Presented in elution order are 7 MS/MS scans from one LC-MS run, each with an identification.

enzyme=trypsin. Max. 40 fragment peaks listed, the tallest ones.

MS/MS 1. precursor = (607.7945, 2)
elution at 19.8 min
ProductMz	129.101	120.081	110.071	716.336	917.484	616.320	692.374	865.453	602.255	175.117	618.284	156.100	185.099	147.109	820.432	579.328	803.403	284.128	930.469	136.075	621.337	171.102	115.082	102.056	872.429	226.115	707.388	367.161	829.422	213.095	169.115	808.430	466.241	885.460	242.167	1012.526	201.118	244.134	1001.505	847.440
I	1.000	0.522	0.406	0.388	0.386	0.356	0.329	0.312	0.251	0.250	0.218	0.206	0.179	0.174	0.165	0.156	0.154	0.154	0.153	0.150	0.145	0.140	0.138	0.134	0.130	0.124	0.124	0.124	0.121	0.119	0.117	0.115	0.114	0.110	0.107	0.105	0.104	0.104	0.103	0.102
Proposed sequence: SDFGTQLYQR, probability 99%
Bond coverage: 7 of 9
What each peak is: y1 +R at 175.117 | y3 +YQ at 466.241 | y4 +L at 579.328 | y5 +Q at 707.388 | y6 +T at 808.430 | y7 +G at 865.453 | y8 +F at 1012.526 | y7-H2O at 847.440 | imm(F) at 120.081 | imm(Y) at 136.075
Probably co-isolated: HLVHEVTSPQAFEGLR, 3+, precursor 607.32. Ions: b5 at 616.320 | y5 at 621.337 | y6 at 692.374 | y7 at 820.432 | y8 at 917.484

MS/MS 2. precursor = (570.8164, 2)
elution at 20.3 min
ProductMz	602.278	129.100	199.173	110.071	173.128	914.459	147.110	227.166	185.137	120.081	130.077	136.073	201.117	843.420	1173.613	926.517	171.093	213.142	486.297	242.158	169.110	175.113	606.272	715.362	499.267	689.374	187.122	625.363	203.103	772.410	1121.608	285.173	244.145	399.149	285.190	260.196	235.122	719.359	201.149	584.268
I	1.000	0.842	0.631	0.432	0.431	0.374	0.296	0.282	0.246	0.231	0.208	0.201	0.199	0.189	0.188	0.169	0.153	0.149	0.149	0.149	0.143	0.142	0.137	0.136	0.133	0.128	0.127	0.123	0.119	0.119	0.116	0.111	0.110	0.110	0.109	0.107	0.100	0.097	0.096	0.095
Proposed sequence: LLAGAIPADDGK, probability 90%
Bond coverage: 4 of 11
What each peak is: y6 at 602.278 | y7 +I at 715.362 | y9 +GA at 843.420 | y10 +A at 914.459 | y6-H2O at 584.268 | int(PADD) at 399.149

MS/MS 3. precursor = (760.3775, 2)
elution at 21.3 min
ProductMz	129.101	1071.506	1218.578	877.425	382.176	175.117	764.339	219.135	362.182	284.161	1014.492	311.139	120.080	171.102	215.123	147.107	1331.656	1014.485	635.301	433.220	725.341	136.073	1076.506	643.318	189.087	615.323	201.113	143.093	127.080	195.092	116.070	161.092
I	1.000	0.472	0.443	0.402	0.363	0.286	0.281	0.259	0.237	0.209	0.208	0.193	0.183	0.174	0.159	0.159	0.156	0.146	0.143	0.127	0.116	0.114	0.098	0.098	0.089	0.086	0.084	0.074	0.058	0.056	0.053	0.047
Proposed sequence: STLFGHLETTEER, probability 90%
Bond coverage: 8 of 12
What each peak is: y1 +R at 175.117 | y5 at 635.301 | y6 +E at 764.339 | y7 +L at 877.425 | y8 +H at 1014.485 | y9 +G at 1071.506 | y10 +F at 1218.578 | y11 +L at 1331.656 | b2 +ST at 189.087 | b6 at 643.318 | b3-H2O at 284.161 | a2 at 161.092 | a6 at 615.323 | imm(F) at 120.080

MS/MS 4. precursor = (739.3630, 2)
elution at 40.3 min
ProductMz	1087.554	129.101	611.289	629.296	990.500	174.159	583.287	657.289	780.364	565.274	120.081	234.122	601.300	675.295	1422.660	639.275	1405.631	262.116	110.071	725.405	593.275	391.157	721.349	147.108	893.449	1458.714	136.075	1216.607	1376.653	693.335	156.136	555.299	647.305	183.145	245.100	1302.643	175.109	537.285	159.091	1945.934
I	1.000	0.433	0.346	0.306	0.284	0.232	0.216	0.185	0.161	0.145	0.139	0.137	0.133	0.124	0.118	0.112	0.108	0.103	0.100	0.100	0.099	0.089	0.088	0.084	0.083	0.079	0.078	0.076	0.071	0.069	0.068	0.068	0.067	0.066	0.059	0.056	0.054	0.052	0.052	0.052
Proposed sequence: NFEPPISFENQR, probability 90%
Bond coverage: 6 of 11
What each peak is: y5 at 693.335 | y6 +S at 780.364 | y7 +I at 893.449 | y8 +P at 990.500 | y9 +P at 1087.554 | y10 +E at 1216.607 | b2 +NF at 262.116 | b3 +E at 391.157 | a2 at 234.122 | imm(F) at 120.081

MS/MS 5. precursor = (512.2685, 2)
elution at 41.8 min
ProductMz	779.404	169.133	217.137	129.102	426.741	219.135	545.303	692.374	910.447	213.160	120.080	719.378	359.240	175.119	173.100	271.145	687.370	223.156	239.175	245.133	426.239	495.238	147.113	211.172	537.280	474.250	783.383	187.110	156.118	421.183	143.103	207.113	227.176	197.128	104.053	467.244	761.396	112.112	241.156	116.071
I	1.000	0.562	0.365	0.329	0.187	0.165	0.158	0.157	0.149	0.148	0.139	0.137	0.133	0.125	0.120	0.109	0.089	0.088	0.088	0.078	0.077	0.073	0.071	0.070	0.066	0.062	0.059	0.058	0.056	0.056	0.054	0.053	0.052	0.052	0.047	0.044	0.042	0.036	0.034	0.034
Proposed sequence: LMSFADAIR, probability 99%
Bond coverage: 6 of 8
What each peak is: y1 +R at 175.119 | y3 +AI at 359.240 | y5 +AD at 545.303 | y6 +F at 692.374 | y7 +S at 779.404 | y8 +M at 910.447 | b2 +LM at 245.133 | y7-H2O at 761.396 | a2 at 217.137 | imm(M) at 104.053 | imm(F) at 120.080

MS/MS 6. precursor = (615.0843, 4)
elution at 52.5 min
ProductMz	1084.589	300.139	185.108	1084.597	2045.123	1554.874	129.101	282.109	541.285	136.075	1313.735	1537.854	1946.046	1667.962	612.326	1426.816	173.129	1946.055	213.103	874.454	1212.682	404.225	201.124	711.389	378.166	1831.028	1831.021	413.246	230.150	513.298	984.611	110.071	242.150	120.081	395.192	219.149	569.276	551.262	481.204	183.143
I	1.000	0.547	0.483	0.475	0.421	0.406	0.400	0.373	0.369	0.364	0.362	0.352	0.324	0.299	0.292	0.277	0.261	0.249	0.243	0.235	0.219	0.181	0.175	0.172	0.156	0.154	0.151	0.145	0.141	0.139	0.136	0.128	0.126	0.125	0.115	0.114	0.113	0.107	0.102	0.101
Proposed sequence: DPSLVDYIQITKPIYVAHTAGR, probability 99%
Bond coverage: 14 of 21
What each peak is: y4 at 404.225 | y5 +H at 541.285 | y6 +A at 612.326 | y7 +V at 711.389 | y8 +Y at 874.454 | y10 +PI at 1084.589 | y11 +K at 1212.682 | y12 +T at 1313.735 | y13 +I at 1426.816 | y14 +Q at 1554.874 | y15 +I at 1667.962 | y16 +Y at 1831.021 | y17 +D at 1946.046 | y18 +V at 2045.123 | y14-NH3 at 1537.854 | b3-H2O at 282.109 | b4-H2O at 395.192 | int(SL-CO) at 173.129 | int(SL) at 201.124 | int(TK) at 230.150 | int(IQ) at 242.150 | int(VDY) at 378.166 | imm(H) at 110.071 | imm(Y) at 136.075

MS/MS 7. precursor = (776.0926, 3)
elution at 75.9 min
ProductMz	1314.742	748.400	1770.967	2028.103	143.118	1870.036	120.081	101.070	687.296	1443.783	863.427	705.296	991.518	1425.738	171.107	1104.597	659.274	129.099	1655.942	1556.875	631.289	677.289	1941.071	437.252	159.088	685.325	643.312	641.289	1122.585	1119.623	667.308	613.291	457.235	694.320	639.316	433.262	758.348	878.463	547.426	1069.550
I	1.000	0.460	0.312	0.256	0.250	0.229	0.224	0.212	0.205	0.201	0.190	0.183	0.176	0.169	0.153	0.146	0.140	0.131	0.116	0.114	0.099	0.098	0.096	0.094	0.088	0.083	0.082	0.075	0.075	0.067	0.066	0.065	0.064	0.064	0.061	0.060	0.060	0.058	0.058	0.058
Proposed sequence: GLQSAVDVLEPLLKDPVDYVR, probability 99%
Bond coverage: 13 of 20
What each peak is: y3 +YVR at 437.252 | y6 +PVD at 748.400 | y7 +D at 863.427 | y8 +K at 991.518 | y9 +L at 1104.597 | y11 +PL at 1314.742 | y12 +E at 1443.783 | y13 +L at 1556.875 | y14 +V at 1655.942 | y15 +D at 1770.967 | y16 +V at 1870.036 | y17 +A at 1941.071 | y18 +S at 2028.103 | a2 at 143.118 | imm(Q) at 101.070